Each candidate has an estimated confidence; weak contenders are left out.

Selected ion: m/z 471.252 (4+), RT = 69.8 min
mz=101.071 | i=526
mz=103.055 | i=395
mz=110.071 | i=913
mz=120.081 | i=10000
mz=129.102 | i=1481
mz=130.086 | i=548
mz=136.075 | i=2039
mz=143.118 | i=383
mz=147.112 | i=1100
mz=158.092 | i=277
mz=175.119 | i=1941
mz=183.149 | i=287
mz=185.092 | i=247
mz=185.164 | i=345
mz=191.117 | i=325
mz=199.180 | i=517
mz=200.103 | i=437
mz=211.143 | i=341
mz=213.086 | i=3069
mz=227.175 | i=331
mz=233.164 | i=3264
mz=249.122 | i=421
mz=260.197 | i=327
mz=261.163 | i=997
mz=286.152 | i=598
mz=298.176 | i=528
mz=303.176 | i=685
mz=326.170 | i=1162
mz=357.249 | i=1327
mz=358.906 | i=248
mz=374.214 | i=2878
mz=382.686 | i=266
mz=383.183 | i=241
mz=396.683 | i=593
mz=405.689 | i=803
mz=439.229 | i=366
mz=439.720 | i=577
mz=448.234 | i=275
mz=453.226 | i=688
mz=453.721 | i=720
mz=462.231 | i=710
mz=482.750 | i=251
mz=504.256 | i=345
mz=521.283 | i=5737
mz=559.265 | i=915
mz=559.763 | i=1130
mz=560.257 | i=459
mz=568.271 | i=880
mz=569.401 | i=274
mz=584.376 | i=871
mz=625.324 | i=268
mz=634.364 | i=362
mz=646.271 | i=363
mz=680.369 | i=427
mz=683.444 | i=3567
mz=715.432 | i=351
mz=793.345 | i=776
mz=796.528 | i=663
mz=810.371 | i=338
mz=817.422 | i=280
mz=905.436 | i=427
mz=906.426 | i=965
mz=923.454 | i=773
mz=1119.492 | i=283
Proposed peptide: QIM[Oxidation]HHFIPDLLFAQR
Confidence: confident
Other contenders: nothing close
Chemical formula: C87H132N24O21S | Matched intensity: 64% | Bonds covered: 8 of 14 | Protein match: Paired amphipathic helix protein Sin3a (SIN3A, Q96ST3) | Location: 814-828 | Order not shown by the fragments: Q1-F6, P8-D9
Peak identities: 175.119 [y1]; 303.176 [y2]; 374.214 [y3]; 521.283 [y4]; 634.364 [y5]; 810.371 [b6]; 405.689 [b6^2+]; 923.454 [b7]; 462.231 [b7^2+]; 568.271 [b9^2+]; 158.092 [y1-NH3]; 286.152 [y2-NH3]; 504.256 [y4-NH3]; 646.271 [b5-NH3]; 793.345 [b6-NH3]; 396.683 [b6-H2O^2+]; 905.436 [b7-H2O]; 906.426 [b7-NH3]; 453.226 [b7-H2O^2+]; 453.721 [b7-NH3^2+]; 559.265 [b9-H2O^2+]; 559.763 [b9-NH3^2+]; 101.071 [a1]; 183.149 [IP-CO internal]; 185.092 [PD-CO internal]; 199.180 [LL-CO internal]; 200.103 [AQ internal]; 211.143 [IP internal]; 213.086 [PD internal]; 227.175 [LL internal]; 326.170 [IPD internal]; 110.071 [Imm-H]; 120.081 [Imm-F]

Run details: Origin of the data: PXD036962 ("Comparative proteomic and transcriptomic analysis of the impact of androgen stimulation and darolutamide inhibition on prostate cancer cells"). The sample was sourced from Homo sapiens. Sample details: strain: VCaP; material: prostate cancer cell line. Digestion enzyme: trypsin. For these measurements the instrument was Q Exactive Plus and fragmentation was done by HCD.